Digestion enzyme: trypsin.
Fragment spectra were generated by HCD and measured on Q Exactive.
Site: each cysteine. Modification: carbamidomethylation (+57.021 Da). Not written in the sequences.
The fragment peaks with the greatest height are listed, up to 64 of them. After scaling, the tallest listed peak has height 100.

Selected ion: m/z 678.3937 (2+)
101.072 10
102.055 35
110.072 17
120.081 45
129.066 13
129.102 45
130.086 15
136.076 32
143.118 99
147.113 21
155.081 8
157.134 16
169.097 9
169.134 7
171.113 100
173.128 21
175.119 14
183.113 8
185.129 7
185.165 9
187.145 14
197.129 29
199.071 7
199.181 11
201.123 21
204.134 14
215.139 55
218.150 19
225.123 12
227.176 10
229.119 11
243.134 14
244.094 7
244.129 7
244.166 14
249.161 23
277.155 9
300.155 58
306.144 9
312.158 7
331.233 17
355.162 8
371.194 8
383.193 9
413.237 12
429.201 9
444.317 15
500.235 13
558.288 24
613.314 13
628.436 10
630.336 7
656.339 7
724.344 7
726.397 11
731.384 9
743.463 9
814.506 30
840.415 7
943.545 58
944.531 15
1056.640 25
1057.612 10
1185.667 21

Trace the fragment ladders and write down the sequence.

The 2+ precursor ion, m/z 678.3937, has neutral mass 1354.773 Da.

y ladder, read from the C-terminal end, beginning with water plus a proton (19.018):
y1 147.113: +128.095 = K
y2 218.150: +71.037 = A
y3 331.233: +113.083 = L/I
y4 444.317: +113.084 = L/I
y6 628.436: +184.119 = perhaps A + L/I (order unknown)
y7 743.463: +115.027 = D
y8 814.506: +71.043 = A
y9 943.545: +129.039 = E
y10 1056.640: +113.095 = L/I
y11 1185.667: +129.027 = E
Subtract the last y ion from the whole peptide (MH+): 170.11 = perhaps A + V, or G + L/I (order unknown)

b series, N-terminal residue first, counted from a proton (1.007):
b2 171.113: +170.106 = perhaps A + V, or G + L/I (order unknown)
b3 300.155: +129.042 = E
b4 413.237: +113.082 = L/I
b6 613.314: +200.077 = perhaps A + E (order unknown)

Putting the steps together: [gap 170.106]ELEAD[gap 184.119]LLAK. This is not a full sequence. Any L could be I.

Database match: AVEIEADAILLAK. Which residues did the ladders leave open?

Gap 170.106 -> AV (170.106)
Gap 184.119 -> AI (184.121)
The whole peptide comes to 1354.771 Da, against 1354.773 measured.

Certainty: secure
Peak identities: [(147.113, "y1"), (218.150, "y2"), (331.233, "y3"), (444.317, "y4"), (628.436, "y6"), (743.463, "y7"), (814.506, "y8"), (943.545, "y9"), (1056.640, "y10"), (1185.667, "y11"), (171.113, "b2"), (300.155, "b3"), (413.237, "b4"), (613.314, "b6"), (129.102, "y1-H2O"), (130.086, "y1-NH3"), (201.123, "y2-NH3"), (143.118, "a2"), (157.134, "int AI-CO"), (185.129, "int AI"), (199.181, "int IL-CO"), (215.139, "int EI-CO"), (225.123, "int EI-H2O"), (227.176, "int IL"), (229.119, "int VE"), (243.134, "int EI"), (371.194, "int ADAI"), (429.201, "int IEAD"), (102.055, "imm(E)")]